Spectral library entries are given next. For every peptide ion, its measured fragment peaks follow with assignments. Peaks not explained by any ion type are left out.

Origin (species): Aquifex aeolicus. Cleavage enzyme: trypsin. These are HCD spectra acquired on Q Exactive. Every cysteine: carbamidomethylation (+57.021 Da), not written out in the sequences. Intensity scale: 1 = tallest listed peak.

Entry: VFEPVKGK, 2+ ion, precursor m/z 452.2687
204.1351 <0.090> [y2]
219.1493 <1.000> [a2]
247.1438 <0.477> [b2]
320.1952 <0.166> [y6-H2O++]
325.2246 <0.135> [int PVK]
332.2291 <0.291> [y3]
376.1884 <0.077> [b3]
528.3509 <0.881> [y5]
639.3856 <0.341> [y6-H2O]
657.3959 <0.384> [y6]
804.4595 <0.321> [y7]
Reliability: 0.98

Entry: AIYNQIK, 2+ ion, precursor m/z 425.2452
157.1336 <1.000> [a2]
185.1285 <0.131> [b2]
214.1558 <0.019> [int QI-CO]
242.1500 <0.031> [int QI]
242.1865 <0.017> [y2-H2O]
243.1087 <0.056> [int NQ]
260.1959 <0.073> [y2]
278.1129 <0.100> [int YN]
356.1935 <0.032> [int NQI]
370.2451 <0.035> [y3-H2O]
371.2268 <0.060> [y3-NH3]
388.2549 <0.054> [y3]
389.7285 <0.015> [y6++]
406.1720 <0.268> [int YNQ]
485.2712 <0.042> [y4-NH3]
502.2983 <0.191> [y4]
519.2547 <0.070> [int IYNQ]
648.3345 <0.072> [y5-NH3]
665.3618 <0.898> [y5]
778.4443 <0.031> [y6]
Reliability: 0.99

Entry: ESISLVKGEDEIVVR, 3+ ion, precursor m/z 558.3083
173.1284 <0.308> [int SI-CO]
175.1195 <0.292> [y1]
189.0867 <0.141> [a2]
199.0710 <0.208> [b2-H2O]
201.1231 <0.313> [int SI]
217.0821 <0.235> [b2]
228.1711 <0.146> [int VK]
274.1866 <0.150> [y2]
312.1550 <0.164> [b3-H2O]
373.2552 <0.445> [y3]
399.1860 <0.188> [b4-H2O]
486.3419 <0.222> [y4]
514.2773 <0.086> [y9-NH3++]
522.7883 <0.711> [y9++]
572.3214 <0.298> [y10++]
615.3836 <0.152> [y5]
628.8641 <0.202> [y11++]
672.3818 <0.811> [y12++]
728.9215 <0.133> [y13++]
730.3990 <0.149> [y6]
859.4439 <0.097> [y7]
916.4721 <1.000> [y8]
1044.5652 <0.425> [y9]
Reliability: 0.99

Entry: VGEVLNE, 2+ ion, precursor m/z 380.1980
157.0965 <0.235> [b2]
262.1026 <0.136> [y2]
286.1385 <1.000> [b3]
357.2141 <0.237> [a4]
385.2078 <0.187> [b4]
Reliability: 0.95